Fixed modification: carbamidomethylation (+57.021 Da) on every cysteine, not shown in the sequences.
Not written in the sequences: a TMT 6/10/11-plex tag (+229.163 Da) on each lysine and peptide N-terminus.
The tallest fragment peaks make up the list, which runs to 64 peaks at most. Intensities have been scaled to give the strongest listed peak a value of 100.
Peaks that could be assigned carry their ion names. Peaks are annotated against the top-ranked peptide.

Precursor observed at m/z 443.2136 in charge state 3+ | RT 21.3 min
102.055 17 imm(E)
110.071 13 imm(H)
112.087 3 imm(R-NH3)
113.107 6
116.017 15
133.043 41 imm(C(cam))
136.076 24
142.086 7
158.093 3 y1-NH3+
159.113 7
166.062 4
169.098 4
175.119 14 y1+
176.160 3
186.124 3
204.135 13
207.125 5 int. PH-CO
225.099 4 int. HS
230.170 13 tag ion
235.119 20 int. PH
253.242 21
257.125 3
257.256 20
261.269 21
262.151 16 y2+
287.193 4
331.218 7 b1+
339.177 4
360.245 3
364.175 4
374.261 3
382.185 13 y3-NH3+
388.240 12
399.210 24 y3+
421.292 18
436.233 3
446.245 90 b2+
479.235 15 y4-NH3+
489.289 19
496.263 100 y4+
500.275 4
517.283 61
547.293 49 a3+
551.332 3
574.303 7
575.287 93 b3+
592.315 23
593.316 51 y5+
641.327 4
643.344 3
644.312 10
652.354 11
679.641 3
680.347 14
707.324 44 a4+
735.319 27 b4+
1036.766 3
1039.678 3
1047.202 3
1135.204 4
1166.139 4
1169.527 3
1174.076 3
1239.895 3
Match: TDECPPHSR
Reliability: high
Monoisotopic mass: 1326.6189 Da | Mass error: +0.0 ppm | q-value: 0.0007 | Protein match: Fibrillin 1 (MGAL_10B036187, A0A8B6GUZ8) | Position in protein: 957-965 | Protein's organism: Mytilus galloprovincialis | Neutral mass: 1326.619 Da

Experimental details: The analysed material came from Mytilus galloprovincialis. Recorded for this sample: run type: fraction series; material: gills; mixed conditions: control, solvent control (acetone) and TDCPP 10 µg/L at 7 and 28 days; extract: high pH reversed-phase peptide fraction; fraction: fraction 1. Proteins were subjected to digestion with trypsin. The data come from LTQ Orbitrap Elite.